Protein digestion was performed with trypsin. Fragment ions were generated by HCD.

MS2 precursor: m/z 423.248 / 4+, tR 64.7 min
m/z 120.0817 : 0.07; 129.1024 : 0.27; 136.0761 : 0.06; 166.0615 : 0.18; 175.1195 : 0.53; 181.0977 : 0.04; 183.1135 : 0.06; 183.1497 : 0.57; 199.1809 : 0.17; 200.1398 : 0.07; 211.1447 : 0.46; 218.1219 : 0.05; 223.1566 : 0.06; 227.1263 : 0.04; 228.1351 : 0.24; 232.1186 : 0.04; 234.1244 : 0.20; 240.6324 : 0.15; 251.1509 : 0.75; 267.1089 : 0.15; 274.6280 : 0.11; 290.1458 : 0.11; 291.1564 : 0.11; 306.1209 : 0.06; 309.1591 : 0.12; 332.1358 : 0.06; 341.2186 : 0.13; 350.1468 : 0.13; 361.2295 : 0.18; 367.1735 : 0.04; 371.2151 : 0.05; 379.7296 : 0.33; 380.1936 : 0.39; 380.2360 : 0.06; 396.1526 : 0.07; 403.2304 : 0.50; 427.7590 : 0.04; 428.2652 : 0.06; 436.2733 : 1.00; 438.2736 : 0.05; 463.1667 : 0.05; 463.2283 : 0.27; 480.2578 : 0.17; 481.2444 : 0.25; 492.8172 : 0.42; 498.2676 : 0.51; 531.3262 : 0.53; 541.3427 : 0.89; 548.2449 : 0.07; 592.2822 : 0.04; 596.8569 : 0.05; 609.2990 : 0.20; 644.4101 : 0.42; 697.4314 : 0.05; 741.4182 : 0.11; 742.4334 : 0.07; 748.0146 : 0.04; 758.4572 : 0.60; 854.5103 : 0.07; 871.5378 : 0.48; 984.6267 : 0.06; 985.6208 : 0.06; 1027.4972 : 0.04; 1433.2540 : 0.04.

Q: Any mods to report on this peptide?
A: No, none.

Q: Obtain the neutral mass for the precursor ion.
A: Applying (m/z − 1.00728) × 4 yields 1688.963 Da.

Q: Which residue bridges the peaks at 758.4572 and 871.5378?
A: The spacing of 113.0806 matches leucine or isoleucine (L/I), whose residue mass is 113.0841.

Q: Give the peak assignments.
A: 175.1195 (y1), 183.1497 (int PL-CO), 200.1398 (int LN-CO), 211.1447 (int PL), 223.1566 (a2), 228.1351 (int LN), 232.1186 (b4-H2O++), 251.1509 (b2), 267.1089 (int HE), 290.1458 (y2), 341.2186 (int LLN), 361.2295 (y9+++), 371.2151 (y6-NH3++), 379.7296 (y6++), 380.1936 (b3), 403.2304 (y3), 427.7590 (y7-NH3++), 436.2733 (y7++), 438.2736 (int PLLN), 463.2283 (b4-H2O), 481.2444 (b4), 492.8172 (y8++), 531.3262 (y4), 541.3427 (y9++), 596.8569 (y10-NH3++), 609.2990 (b5), 644.4101 (y5), 758.4572 (y6), 854.5103 (y7-NH3), 871.5378 (y7), 984.6267 (y8)

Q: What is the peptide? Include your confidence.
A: IHETQPLLNLKLDR - very high, 99%

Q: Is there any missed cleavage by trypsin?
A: Missed cleavages: 1; C-terminal to K11.

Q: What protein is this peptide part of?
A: Polycomb group RING finger protein 1 (PCGF1, Q9BSM1), residues 89 to 102.